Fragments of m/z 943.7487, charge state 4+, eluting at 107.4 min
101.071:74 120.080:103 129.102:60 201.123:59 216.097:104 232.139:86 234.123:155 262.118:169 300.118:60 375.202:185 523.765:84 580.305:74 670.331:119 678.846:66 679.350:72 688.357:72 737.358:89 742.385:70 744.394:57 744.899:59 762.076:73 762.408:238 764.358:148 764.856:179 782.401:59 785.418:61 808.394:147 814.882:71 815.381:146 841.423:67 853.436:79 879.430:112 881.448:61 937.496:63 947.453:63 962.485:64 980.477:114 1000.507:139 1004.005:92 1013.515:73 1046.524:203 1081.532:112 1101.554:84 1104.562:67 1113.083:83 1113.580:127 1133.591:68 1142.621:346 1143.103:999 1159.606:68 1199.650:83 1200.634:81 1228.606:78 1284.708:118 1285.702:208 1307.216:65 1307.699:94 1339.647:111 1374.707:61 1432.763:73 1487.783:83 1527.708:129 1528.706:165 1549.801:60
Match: NFLAGSKDNVISQIPSQVQELAFPGSAKDIEN(+0.98)LIK [75%]
Measured neutral mass: 3770.966 Da
Peaks accounted for: 1143.103 y21^2; 762.408 y21^3; 1285.702 y12; 1046.524 b10; 375.202 b3; 262.118 b2; 234.123 a2; 216.097 internal SQ; 120.080 Imm-F; 523.765 b10^2; 1199.650 y22^2; 1487.783 b14; 580.305 b11^2; 101.071 Imm-Q; 1432.763 y13; 679.350 b13-18^2 iso1; 1159.606 b11; 678.846 b13-18^2; 947.453 b9; 937.496 y17^2; 1374.707 b13; 129.102 y1-18; 744.899 b14^2 iso1; 201.123 internal IS; 744.394 b14^2

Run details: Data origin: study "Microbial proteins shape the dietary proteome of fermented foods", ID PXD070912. Experimental condition: material: tempeh; extract: SDS lysate, S-Trap tryptic peptides. Proteins were subjected to digestion with trypsin. Fragment spectra were generated by HCD and measured on Orbitrap Exploris 480.